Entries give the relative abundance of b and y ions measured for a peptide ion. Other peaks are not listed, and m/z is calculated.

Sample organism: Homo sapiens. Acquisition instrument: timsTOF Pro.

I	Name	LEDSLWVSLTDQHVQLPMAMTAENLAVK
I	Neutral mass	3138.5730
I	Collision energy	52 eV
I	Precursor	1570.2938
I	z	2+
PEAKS
{430.302, 84.9} "y4+",{544.345, 36.4} "y5+",{673.388, 16.7} "y6+",{744.425, 100.0} "y7+",{843.425, 72.7} "b7+",{845.473, 16.7} "y8+"
{1259.615, 31.8} "b11+",{1388.728, 90.9} "y13+"

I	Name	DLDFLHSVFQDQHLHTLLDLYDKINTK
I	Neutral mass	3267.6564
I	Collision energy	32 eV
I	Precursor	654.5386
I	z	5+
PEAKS
{229.118, 61.8} "b2+",{248.160, 44.9} "y2+",{344.145, 32.6} "b3+",{362.203, 76.4} "y3+",{475.287, 29.2} "y4+",{491.214, 57.3} "b4+"
{497.782, 97.8} "y8++",{537.766, 44.9} "b9++",{555.295, 13.5} "y9++",{603.382, 80.9} "y5+",{604.298, 51.7} "b5+",{611.838, 42.7} "y10++"
{668.380, 25.9} "y11++",{718.409, 32.6} "y6+",{723.338, 38.2} "b12++",{741.357, 71.9} "b6+",{787.433, 73.0} "y13++",{828.389, 93.3} "b7+"
{881.473, 42.7} "y7+",{912.504, 100.0} "y15++",{927.457, 24.7} "b8+",{976.534, 48.3} "y16++",{994.557, 27.0} "y8+",{1024.005, 25.9} "b17++"
{1080.547, 77.5} "b18++",{1098.076, 52.8} "y18++",{1109.584, 22.5} "y9+",{1138.061, 24.7} "b19++",{1194.603, 11.2} "b20++"

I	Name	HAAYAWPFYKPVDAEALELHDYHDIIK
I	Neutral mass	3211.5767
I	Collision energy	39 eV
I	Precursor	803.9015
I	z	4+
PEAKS
{209.103, 50.0} "b2+",{260.197, 50.0} "y2+",{280.140, 19.2} "b3+",{373.281, 18.5} "y3+",{443.204, 30.8} "b4+",{472.724, 7.7} "b8++"
{488.308, 30.0} "y4+",{514.241, 62.3} "b5+",{520.762, 23.8} "y8++",{577.304, 74.6} "y9++",{625.367, 21.5} "y5+",{700.320, 100.0} "b6+"
{733.886, 46.9} "y12++",{773.878, 26.1} "b13++",{788.430, 46.1} "y6+",{798.407, 41.5} "y13++",{809.396, 28.5} "b14++",{833.925, 36.9} "y14++"
{873.917, 56.2} "b15++",{891.439, 40.0} "y15++",{903.457, 8.5} "y7+",{940.973, 43.1} "y16++",{944.441, 16.1} "b8+",{989.499, 10.0} "y17++"
{1030.499, 9.2} "b18++",{1040.516, 44.6} "y8+",{1053.547, 63.1} "y18++",{1107.505, 28.5} "b9+",{1153.600, 36.9} "y9+",{1208.613, 7.7} "y20++"
{1257.139, 29.2} "y21++",{1282.643, 10.0} "y10+",{1294.616, 50.8} "b22++"

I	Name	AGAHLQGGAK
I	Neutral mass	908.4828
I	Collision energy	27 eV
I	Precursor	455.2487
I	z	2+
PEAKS
{218.150, 47.9} "y2+",{275.171, 31.4} "y3+",{332.193, 57.9} "y4+",{337.162, 77.1} "b4+",{450.246, 56.4} "b5+",{460.251, 49.3} "y5+"
{573.336, 100.0} "y6+",{578.305, 40.0} "b6+",{635.326, 47.1} "b7+",{692.347, 45.0} "b8+",{710.394, 45.0} "y7+",{763.385, 34.3} "b9+"
{781.432, 17.1} "y8+",{838.453, 33.6} "y9+"

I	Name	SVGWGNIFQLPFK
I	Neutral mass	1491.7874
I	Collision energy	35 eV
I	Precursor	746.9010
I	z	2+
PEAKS
{244.129, 61.3} "b3+",{294.181, 54.7} "y2+",{391.234, 93.3} "y3+",{430.208, 28.0} "b4+",{487.230, 41.3} "b5+",{504.318, 100.0} "y4+"
{601.273, 17.3} "b6+",{632.377, 13.3} "y5+",{714.357, 52.0} "b7+",{779.445, 88.0} "y6+",{861.425, 32.0} "b8+",{892.529, 73.3} "y7+"
{1006.572, 20.0} "y8+",{1063.594, 89.4} "y9+",{1102.568, 28.0} "b10+",{1249.673, 82.7} "y10+",{1306.694, 54.7} "y11+"

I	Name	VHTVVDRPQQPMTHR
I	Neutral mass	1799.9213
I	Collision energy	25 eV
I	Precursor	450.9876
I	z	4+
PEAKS
{312.178, 22.1} "y2+",{321.163, 44.3} "y5++",{338.182, 16.8} "b3+",{404.227, 29.5} "b7++",{413.226, 48.3} "y3+",{437.251, 42.3} "b4+"
{452.754, 65.8} "b8++",{497.748, 36.9} "y8++",{516.783, 100.0} "b9++",{544.266, 39.6} "y4+",{575.799, 25.5} "y9++",{580.812, 53.0} "b10++"
{633.312, 30.2} "y10++",{641.319, 20.1} "y5+",{651.346, 6.7} "b6+",{682.846, 30.2} "y11++",{732.380, 45.0} "y12++",{769.377, 24.2} "y6+"